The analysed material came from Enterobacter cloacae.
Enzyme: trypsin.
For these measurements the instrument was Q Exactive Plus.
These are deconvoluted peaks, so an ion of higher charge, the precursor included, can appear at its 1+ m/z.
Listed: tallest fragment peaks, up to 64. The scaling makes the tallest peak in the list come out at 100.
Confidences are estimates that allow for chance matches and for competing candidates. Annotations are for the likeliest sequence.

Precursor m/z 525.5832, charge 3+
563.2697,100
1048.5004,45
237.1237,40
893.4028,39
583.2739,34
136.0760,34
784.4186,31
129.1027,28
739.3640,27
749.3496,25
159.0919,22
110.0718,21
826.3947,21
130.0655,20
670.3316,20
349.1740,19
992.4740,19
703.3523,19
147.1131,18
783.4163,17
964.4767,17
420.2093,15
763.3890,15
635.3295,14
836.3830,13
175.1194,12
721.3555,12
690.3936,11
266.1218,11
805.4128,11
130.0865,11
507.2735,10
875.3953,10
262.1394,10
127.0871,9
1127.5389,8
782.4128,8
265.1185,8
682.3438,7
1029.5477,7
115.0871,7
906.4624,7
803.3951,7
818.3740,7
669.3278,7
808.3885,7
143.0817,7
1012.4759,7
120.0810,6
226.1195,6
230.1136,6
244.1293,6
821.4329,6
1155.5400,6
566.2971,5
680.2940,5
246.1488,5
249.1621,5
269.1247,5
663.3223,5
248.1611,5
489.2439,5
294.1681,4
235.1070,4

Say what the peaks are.
immonium H = 110.0718, y1-H2O+ = 129.1027, y1-NH3+ = 130.0865, immonium Y = 136.0760, y1+ = 147.1131, immonium W = 159.0919, internal-YA = 235.1070, y2-H2O+ = 244.1293, y2+ = 262.1394, b2+ = 294.1681, y3+ = 349.1740, y4+ = 420.2093, b5+ = 563.2697, y5+ = 583.2739, y6+ = 682.3438, y7-H2O+ = 721.3555, y7+ = 739.3640, b6+ = 749.3496, y8-H2O+ = 808.3885, b7-H2O+ = 818.3740, y8+ = 826.3947, b7+ = 836.3830, b8-H2O+ = 875.3953, b8+ = 893.4028, a9+ = 964.4767, b9+ = 992.4740, y9+ = 1012.4759, a10+ = 1127.5389, b10+ = 1155.5400

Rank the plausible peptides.
HRGPDWSGVYASDK
Est. probability: 0.99

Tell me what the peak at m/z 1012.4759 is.
The m/z 1012.4759 peak is y9+, meaning the last 9 residues (WSGVYASDK), charge 1+.

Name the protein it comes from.
asparagine synthase (glutamine-hydrolyzing) (EGK68_06140, A0A3R9A096), residues 30 to 43 (other genes whose proteins hold it: 3).

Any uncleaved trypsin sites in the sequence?
No cut occurred after R2, so the count is 1.